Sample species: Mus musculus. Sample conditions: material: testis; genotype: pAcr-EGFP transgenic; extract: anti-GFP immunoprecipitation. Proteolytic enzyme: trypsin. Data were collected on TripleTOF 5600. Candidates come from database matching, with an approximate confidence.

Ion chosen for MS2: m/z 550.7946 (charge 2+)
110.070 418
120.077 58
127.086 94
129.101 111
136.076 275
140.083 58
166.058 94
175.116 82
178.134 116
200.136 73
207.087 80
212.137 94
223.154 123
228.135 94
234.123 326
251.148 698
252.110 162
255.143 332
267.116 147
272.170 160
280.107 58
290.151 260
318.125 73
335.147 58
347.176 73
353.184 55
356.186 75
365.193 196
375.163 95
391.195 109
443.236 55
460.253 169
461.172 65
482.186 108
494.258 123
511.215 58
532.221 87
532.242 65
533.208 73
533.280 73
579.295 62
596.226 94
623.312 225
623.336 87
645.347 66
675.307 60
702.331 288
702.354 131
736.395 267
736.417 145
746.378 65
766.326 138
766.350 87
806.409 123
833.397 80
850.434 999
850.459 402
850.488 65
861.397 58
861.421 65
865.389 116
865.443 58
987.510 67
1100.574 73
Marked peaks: 175.116 [y1], 272.170 [y2], 460.253 [y4], 623.312 [y5], 736.395 [y6], 850.434 [y7], 987.510 [y8], 494.258 [y8^2], 251.148 [b2], 365.193 [b3], 255.143 [y2-17], 356.186 [y3-17], 833.397 [y7-17], 347.176 [b3-18], 623.336 [b5-18], 223.154 [a2], 1100.574 [parent], 228.135 [internal NL], 391.195 [internal NLY], 110.070 [immonium H], 136.076 [immonium Y]
Sequences that fit:
* LHNLYSTPR - near certain, 99%
Molecular formula: C49H77N15O14 | Theoretical neutral mass: 1099.5774 Da | Explained intensity: 51% | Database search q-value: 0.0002 | Neutral mass: 1099.575 Da | Residues the ladder does not order: S6-T7